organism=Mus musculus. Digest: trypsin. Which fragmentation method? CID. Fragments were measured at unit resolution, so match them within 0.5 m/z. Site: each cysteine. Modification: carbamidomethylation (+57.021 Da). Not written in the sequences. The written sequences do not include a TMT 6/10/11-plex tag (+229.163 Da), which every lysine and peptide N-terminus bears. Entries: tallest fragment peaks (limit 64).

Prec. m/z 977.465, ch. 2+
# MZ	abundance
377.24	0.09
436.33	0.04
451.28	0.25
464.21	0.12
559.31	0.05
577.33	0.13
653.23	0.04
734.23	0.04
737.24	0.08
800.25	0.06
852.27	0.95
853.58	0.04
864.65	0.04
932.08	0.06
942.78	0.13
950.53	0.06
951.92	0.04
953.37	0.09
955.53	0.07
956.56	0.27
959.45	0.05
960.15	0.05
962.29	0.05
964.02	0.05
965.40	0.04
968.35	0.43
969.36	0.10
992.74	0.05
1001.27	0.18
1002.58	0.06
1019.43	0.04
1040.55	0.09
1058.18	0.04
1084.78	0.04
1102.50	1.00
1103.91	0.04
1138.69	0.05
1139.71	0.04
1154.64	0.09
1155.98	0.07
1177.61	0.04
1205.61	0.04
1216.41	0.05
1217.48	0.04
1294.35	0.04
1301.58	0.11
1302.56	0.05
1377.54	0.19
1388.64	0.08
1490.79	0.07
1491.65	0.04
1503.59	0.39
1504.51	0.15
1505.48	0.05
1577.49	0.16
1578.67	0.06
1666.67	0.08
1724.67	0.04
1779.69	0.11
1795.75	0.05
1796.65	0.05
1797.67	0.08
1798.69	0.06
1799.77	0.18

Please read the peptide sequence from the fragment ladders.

A neutral mass of 1952.915 Da follows from the precursor at m/z 977.465 with charge 2+.

From the C-terminus, the y series, with water plus one proton (19.018) as its origin:
y? 451.28: +432.26 = a gap, left open
y? 653.23: +201.95 = maybe A + M, or D + S, or T + T; order not shown
y? 800.25: +147.02 = F
y? 1001.27: +201.02 = maybe N + S; order not shown
y? 1102.50: +101.23 = T
y? 1377.54: +275.04 = maybe C(+57.02) + D, or F + Q, or M(+15.99) + Q; order not shown
y? 1577.49: +199.95 = maybe A + E, or L/I + S, or T + V; order not shown
The last y ion falls 376.43 short of MH+, which corresponds to F with the terminal +229.16

b series from the N-terminal end, starting value H+ (1.007):
b1 377.24: +376.23 = F with the terminal +229.16
b2 464.21: +86.97 = S
b3 577.33: +113.12 = L/I
b4 737.24: +159.91 = C(+57.02)
b5 852.27: +115.03 = D
b6 953.37: +101.10 = T
b7 1040.55: +87.18 = S
b8 1154.64: +114.09 = N
b9 1301.58: +146.94 = F
b10 1388.64: +87.06 = S
b11 1503.59: +114.95 = D
b12 1666.67: +163.08 = Y
b13 1779.69: +113.02 = L/I
Taking water and the last b ion from MH+ leaves 156.22 = R

The matched sequence, FSICDTSNFSDYIR, has a theoretical mass of 1952.914 Da. Note that the steps do not separate L from I.

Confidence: 0.99
Matched peaks: y3 at 451.28; y5 at 653.23; y6 at 800.25; y8 at 1001.27; y9 at 1102.50; y11 at 1377.54; y13 at 1577.49; b1 at 377.24; b2 at 464.21; b3 at 577.33; b4 at 737.24; b5 at 852.27; b6 at 953.37; b7 at 1040.55; b8 at 1154.64; b9 at 1301.58; b10 at 1388.64; b11 at 1503.59; b12 at 1666.67; b13 at 1779.69; b3-H2O at 559.31; a2 at 436.33; p-H2O 2+ at 968.35; b9 isotope at 1302.56; b11 isotope at 1504.51; y13 isotope at 1578.67